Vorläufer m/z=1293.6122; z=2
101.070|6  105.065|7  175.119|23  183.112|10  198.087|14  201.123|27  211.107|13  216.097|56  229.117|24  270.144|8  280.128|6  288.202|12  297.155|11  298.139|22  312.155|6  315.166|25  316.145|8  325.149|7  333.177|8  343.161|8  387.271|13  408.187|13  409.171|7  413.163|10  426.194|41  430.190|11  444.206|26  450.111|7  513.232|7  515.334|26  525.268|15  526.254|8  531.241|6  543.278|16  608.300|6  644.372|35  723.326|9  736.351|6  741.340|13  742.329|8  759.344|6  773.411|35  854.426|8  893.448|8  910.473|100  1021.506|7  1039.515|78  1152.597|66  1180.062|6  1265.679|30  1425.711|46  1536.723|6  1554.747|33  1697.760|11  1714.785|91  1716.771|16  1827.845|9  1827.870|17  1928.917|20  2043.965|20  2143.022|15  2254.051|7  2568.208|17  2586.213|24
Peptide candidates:
* EVSQVDTIC[+57.0215]EC[+57.0215]LLEHEEQVLR, probability 0.99
Modifications: carbamidomethylation on C9 and carbamidomethylation on C11
Chemical formula: C107H176N30O40S2
Calculated mass: 2585.2102 Da
Precursor mass error: -0.1 ppm
Bonds covered: 19 of 20
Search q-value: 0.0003
Fragment matches:
101.070|6(Imm-Q)  105.065|7(?)  175.119|23(y1)  183.112|10(?)  198.087|14(internal-SQ-H2O)  201.123|27(a2)  211.107|13(b2-H2O)  216.097|56(internal-SQ)  229.117|24(b2)  270.144|8(?)  280.128|6(?)  288.202|12(y2)  297.155|11(internal-VSQ-H2O)  298.139|22(b3-H2O)  312.155|6(?)  315.166|25(internal-VSQ)  316.145|8(b3)  325.149|7(?)  333.177|8(?)  343.161|8(internal-QVD)  387.271|13(y3)  408.187|13(?)  409.171|7(?)  413.163|10(?)  426.194|41(b4-H2O)  430.190|11(internal-SQVD)  444.206|26(b4)  450.111|7(internal-C[+57.0215]EC[+57.0215])  513.232|7(?)  515.334|26(y4)  525.268|15(b5-H2O)  526.254|8(b5-NH3)  531.241|6(?)  543.278|16(b5)  608.300|6(?)  644.372|35(y5)  723.326|9(?)  736.351|6(?)  741.340|13(b7-H2O)  742.329|8(b7-NH3)  759.344|6(b7)  773.411|35(y6)  854.426|8(b8-H2O)  893.448|8(y7-NH3)  910.473|100(y7)  1021.506|7(y8-H2O)  1039.515|78(y8)  1152.597|66(y9)  1180.062|6(?)  1265.679|30(y10)  1425.711|46(y11)  1536.723|6(?)  1554.747|33(y12)  1697.760|11(y13-NH3)  1714.785|91(y13)  1716.771|16(?)  1827.845|9(?)  1827.870|17(y14)  1928.917|20(y15)  2043.965|20(y16)  2143.022|15(y17)  2254.051|7(y18-NH3)  2568.208|17(?)  2586.213|24(parent)

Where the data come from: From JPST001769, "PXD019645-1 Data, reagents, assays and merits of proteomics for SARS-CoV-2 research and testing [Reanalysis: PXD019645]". The digestion used trypsin. Spectra were acquired on Orbitrap Fusion Lumos.